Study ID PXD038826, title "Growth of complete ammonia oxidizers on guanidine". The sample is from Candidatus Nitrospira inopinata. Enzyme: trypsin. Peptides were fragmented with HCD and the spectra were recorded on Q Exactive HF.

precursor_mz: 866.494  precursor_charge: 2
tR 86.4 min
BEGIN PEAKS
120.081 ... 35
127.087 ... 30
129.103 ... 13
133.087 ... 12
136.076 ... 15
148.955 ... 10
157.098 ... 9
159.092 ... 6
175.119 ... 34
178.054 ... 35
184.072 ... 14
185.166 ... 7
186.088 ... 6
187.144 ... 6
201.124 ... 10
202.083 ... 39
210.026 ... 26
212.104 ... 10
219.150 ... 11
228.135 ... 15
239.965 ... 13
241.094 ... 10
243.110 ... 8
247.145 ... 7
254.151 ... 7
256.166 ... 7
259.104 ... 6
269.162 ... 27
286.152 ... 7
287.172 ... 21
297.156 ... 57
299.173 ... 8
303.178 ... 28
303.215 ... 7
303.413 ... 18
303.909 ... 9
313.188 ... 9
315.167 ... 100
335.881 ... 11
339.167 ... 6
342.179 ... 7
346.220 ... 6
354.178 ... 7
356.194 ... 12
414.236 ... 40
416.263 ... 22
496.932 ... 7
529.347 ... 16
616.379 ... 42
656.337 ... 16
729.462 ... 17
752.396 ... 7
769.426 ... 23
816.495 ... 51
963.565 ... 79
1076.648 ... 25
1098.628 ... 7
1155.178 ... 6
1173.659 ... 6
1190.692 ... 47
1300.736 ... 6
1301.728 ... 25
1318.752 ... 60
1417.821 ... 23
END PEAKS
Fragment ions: {"y1 +R": 175.119, "y2 +Q": 303.178, "y3 +I": 416.263, "y4 +L": 529.347, "y5 +S": 616.379, "y6 +L": 729.462, "y7 +S": 816.495, "y8 +F": 963.565, "y9 +L": 1076.648, "y10 +N": 1190.692, "y11 +Q": 1318.752, "y12 +V": 1417.821, "b2 +(carb)-GT": 202.083, "b3 +L": 315.167, "b4 +V": 414.236, "b6 +QN": 656.337, "b7 +L": 769.426, "y2-NH3": 286.152, "y10-NH3": 1173.659, "y11-H2O": 1300.736, "y11-NH3": 1301.728, "b2-H2O": 184.072, "b3-H2O": 297.156, "b7-NH3": 752.396, "a3": 287.172, "SL internal": 201.124, "VQ internal": 228.135, "QN internal": 243.110, "VQN internal": 342.179, "QNL internal": 356.194, "immonium F": 120.081}
Likeliest peptide: (carb)-GTLVQNLFSLSLIQR
Assignment confidence: very likely
Other contenders: none
Theoretical neutral mass: 1730.9679 Da
Intensity explained: 71%
Bond coverage: 13 of 14
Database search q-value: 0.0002
Protein match: Putative Outer membrane efflux protein (NITINOP_0713, A0A0S4KR62)
Position in protein: 139-153
Species: Candidatus Nitrospira
Observed mass: 1730.973 Da
Stretches of unproven order: G1-T2